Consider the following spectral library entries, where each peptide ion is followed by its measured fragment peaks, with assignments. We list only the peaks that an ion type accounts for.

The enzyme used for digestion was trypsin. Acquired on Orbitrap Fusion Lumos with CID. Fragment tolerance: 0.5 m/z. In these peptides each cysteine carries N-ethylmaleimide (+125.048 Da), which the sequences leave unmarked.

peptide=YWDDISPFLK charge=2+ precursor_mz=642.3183
322.11/170 a2,
350.12/303 b2,
464.94/108 b3,
504.17/164 y4,
562.04/23 b4-H2O,
579.99/77 b4,
591.16/398 y5,
592.21/20 y5 isotope,
633.20/64 prec-H2O 2+,
665.10/55 a5,
675.04/25 b5-H2O,
692.98/204 b5,
704.23/115 y6,
752.14/23 a6,
780.03/89 b6,
819.13/157 y7,
934.32/999 y8,
935.38/50 y8 isotope,
1120.42/30 y9,
1137.33/87 b9
Confidence: very strong, 99%

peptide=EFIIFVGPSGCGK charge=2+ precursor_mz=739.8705
277.08/64 b2,
372.23/103 b3-H2O,
390.22/149 b3,
475.23/72 a4,
485.08/197 b4-H2O,
489.21/62 y4,
503.09/182 b4,
545.35/81 y10 2+,
601.62/82 y11 2+,
632.17/439 b5-H2O,
650.06/257 b5,
673.13/503 y6,
721.19/152 a6,
749.05/312 b6,
806.27/395 b7,
829.23/560 y8,
976.40/999 y9,
1089.45/286 y10,
1202.48/129 y11,
1332.40/65 b12
Confidence: very strong, 99%

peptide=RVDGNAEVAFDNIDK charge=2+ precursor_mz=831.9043
262.18/97 y2,
371.22/393 b3,
472.17/94 y4-NH3,
489.14/429 y4,
604.13/150 y5,
613.06/81 b6,
644.65/102 b12 2+,
742.09/411 b7,
751.21/180 y6,
752.07/60 y6 isotope,
805.13/134 y7-NH3,
822.46/250 y7,
841.19/397 b8,
912.23/411 b9,
921.20/255 y8,
922.31/51 y8 isotope,
1059.46/516 b10,
1174.48/999 b11,
1288.39/187 b12,
1292.68/617 y12,
1373.65/188 a13,
1401.62/430 b13,
1402.59/95 b13 isotope,
1506.60/72 y14,
1516.72/587 b14
Confidence: very strong, 99%

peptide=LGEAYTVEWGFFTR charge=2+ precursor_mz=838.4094
276.10/59 y2,
370.99/62 b4,
423.14/205 y3,
505.97/62 a5,
516.18/72 b5-H2O,
534.03/149 b5,
570.09/278 y4,
617.14/182 b6-H2O,
627.15/672 y5,
635.10/101 b6,
653.16/65 y10 2+,
716.14/338 b7-H2O,
734.16/172 b7,
781.68/154 y13 2+,
813.17/561 y6,
829.30/227 prec-H2O 2+,
845.16/137 b8-H2O,
863.27/148 b8,
942.20/999 y7,
1031.24/165 b9-H2O,
1041.38/464 y8,
1049.42/279 b9,
1088.31/93 b10-H2O,
1106.16/111 b10,
1142.41/702 y9,
1253.41/161 b11,
1305.56/249 y10,
1376.58/67 y11,
1400.55/93 b12
Confidence: very strong, 99%

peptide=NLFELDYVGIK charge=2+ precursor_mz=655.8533
200.15/92 a2,
228.11/122 b2,
317.11/65 y3,
375.14/231 b3,
487.09/42 b4-NH3,
504.10/106 b4,
542.05/109 y9 2+,
579.14/53 y5,
598.58/81 y10 2+,
617.20/82 b5,
646.73/280 prec-H2O 2+,
694.15/198 y6,
807.13/210 y7,
895.32/53 b7,
936.34/423 y8,
1083.48/999 y9,
1164.54/115 b10
Confidence: very strong, 99%